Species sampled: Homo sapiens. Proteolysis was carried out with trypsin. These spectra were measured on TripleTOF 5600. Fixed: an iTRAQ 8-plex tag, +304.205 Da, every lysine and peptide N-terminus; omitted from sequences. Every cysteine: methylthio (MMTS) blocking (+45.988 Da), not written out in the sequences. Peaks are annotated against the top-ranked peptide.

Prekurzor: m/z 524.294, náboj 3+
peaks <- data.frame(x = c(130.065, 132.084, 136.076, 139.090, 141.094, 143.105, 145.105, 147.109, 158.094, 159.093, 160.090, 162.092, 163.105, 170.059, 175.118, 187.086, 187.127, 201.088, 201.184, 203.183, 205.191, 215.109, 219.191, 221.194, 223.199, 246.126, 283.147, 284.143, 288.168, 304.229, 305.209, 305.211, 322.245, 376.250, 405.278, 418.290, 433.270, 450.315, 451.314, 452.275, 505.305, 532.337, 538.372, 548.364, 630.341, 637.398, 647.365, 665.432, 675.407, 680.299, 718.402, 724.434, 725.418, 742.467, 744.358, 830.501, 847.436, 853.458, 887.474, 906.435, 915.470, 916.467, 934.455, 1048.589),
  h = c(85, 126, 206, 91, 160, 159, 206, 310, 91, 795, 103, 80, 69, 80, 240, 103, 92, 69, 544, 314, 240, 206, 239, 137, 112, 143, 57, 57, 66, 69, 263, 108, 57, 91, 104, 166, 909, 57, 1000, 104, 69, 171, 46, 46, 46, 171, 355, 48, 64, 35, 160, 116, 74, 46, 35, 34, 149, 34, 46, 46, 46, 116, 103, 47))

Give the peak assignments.
159.093 [immonium W]; 201.088 [internal-AE]; 305.211 [cleaved tag]; 405.278 [a1]; 433.270 [b1]; 451.314 [y1]; 532.337 [b2]; 630.341 [b3-NH3]; 637.398 [y2]; 647.365 [b3]; 718.402 [b4]; 724.434 [y3]; 847.436 [b5]; 853.458 [y4]; 916.467 [b6-H2O]

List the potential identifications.
- QVDAESWK	99%

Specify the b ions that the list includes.
b1, b2, b3, b4 and b5.

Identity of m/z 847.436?
m/z 847.436 is identified as b5, representing the first 5 residues (QVDAE), charge 1+.

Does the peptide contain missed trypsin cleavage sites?
The peptide contains none.